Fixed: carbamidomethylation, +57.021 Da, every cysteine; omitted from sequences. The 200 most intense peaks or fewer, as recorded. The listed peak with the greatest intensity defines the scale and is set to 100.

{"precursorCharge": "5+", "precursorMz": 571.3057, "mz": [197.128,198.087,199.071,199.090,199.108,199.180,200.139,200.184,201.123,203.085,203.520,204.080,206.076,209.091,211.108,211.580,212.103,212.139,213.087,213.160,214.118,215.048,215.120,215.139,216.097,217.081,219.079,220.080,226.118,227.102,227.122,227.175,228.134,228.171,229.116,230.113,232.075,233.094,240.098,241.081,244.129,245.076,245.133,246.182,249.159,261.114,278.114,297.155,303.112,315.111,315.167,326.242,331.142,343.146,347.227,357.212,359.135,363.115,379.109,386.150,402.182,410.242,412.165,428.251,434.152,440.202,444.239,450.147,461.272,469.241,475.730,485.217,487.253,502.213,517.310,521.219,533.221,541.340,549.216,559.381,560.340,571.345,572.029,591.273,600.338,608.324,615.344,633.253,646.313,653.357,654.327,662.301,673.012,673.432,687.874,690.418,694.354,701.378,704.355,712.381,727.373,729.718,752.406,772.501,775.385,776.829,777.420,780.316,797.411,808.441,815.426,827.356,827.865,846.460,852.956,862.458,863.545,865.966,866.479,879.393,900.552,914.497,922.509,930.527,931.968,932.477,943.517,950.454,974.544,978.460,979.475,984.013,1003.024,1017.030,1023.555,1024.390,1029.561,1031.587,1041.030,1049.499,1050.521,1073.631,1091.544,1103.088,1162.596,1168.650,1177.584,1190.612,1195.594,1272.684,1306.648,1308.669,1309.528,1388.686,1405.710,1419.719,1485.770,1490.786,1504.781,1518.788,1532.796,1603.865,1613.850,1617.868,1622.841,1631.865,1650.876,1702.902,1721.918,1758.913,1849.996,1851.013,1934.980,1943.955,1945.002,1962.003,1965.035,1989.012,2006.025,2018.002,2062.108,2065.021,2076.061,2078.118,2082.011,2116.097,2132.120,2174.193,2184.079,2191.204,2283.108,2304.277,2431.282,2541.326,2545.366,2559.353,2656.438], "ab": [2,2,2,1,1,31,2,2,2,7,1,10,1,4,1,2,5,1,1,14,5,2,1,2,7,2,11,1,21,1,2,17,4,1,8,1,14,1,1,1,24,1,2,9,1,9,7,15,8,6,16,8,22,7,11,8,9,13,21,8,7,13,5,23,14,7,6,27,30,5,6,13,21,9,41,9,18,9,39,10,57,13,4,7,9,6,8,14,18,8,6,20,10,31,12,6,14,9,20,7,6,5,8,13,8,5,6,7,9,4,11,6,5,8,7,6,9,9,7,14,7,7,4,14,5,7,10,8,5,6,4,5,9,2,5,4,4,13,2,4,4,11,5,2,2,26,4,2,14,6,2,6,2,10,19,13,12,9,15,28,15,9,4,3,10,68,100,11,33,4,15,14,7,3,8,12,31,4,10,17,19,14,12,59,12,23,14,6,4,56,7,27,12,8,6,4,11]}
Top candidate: M(ox)ACAVLLLDKAPTFHHMQVLVNTVK
Chance of being right: 99%
Modifications: oxidation on M1
Formula: C127H210N34O34S3
Precursor error: +0.4 ppm
Share of listed intensity explained: 39%
Protein match: Vitellogenin (NEMVEDRAFT_v1g205229, A7S177)
Residues: 632-656
Protein's organism: Nematostella vectensis
Measured neutral mass: 2851.492 Da
Marked peaks:
- b2, 219.08
- y2-H2O, 228.17
- y2, 246.18
- internal ACA, 303.11
- b3-CH4SO, 315.11
- internal DKA, 315.17
- internal VLL, 326.24
- internal CAV, 331.14
- y3, 347.23
- internal LDK, 357.21
- b3, 379.11
- b4-CH4SO, 386.15
- internal ACAV, 402.18
- internal LDKA, 428.25
- y4-NH3, 444.24
- b4, 450.15
- y4, 461.27
- b5-CH4SO, 485.22
- a5, 521.22
- b5, 549.22
- y5, 560.34
- y11^2+, 653.36
- b6, 662.30
- y6, 673.43
- b19^3+, 727.37
- y7, 772.50
- b7, 775.39
- y13^2+, 777.42
- y15-NH3^2+, 852.96
- y8, 900.55
- y9, 1031.59
- y10, 1168.65
- y14, 1650.88
- y15, 1721.92
- y16, 1850.00
- y16 isotope, 1851.01
- y17, 1965.04
- y18, 2078.12
- y19-NH3, 2174.19
- y19, 2191.20
- y20, 2304.28

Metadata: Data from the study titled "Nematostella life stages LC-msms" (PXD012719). The origin of the sample is Nematostella vectensis. Digestion protease: trypsin. Instrument: Q Exactive. The software merged each recognised isotope cluster into one peak at charge 1.